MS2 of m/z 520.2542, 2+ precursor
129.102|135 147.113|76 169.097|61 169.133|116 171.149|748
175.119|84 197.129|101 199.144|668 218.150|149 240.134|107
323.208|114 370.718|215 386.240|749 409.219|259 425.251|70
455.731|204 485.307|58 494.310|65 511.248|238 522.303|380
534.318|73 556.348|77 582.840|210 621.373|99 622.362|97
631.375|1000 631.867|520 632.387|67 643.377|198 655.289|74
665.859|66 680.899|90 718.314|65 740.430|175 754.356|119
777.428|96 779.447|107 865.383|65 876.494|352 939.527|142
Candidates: {"ERVMDSFR": "probable"}
Chemical formula: C43H70N14O14S | Intensity explained: 13% | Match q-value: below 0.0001 | Protein: RNA helicase (Amuc_0452, B2UNH8) | Organism: Akkermansia muciniphila | Precursor neutral mass: 1038.494 Da
Peaks accounted for:
129.102|135 [?] 147.113|76 [?] 169.097|61 [?] 169.133|116 [?] 171.149|748 [?]
175.119|84 [y1] 197.129|101 [?] 199.144|668 [?] 218.150|149 [?] 240.134|107 [?]
323.208|114 [?] 370.718|215 [?] 386.240|749 [?] 409.219|259 [y3] 425.251|70 [?]
455.731|204 [y7++] 485.307|58 [?] 494.310|65 [?] 511.248|238 [parent-H2O++] 522.303|380 [?]
534.318|73 [?] 556.348|77 [?] 582.840|210 [?] 621.373|99 [?] 622.362|97 [?]
631.375|1000 [?] 631.867|520 [?] 632.387|67 [?] 643.377|198 [?] 655.289|74 [y5]
665.859|66 [?] 680.899|90 [?] 718.314|65 [b6] 740.430|175 [?] 754.356|119 [y6]
777.428|96 [?] 779.447|107 [?] 865.383|65 [b7] 876.494|352 [?] 939.527|142 [?]
Probably mixed in: VVVPPKGAAPSAVPAAK [z=3] - y1 147.113, b2 199.144, y2 218.150, y4 386.240, y5 485.307, y6 556.348, y7 643.377, y8 740.430, y11 939.527

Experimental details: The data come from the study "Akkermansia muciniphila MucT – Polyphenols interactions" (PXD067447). The analysed material came from Akkermansia muciniphila ATCC BAA-835. Proteolytic enzyme: trypsin. The peptide ions were fragmented by HCD; the mass spectrometer was Orbitrap Exploris 480.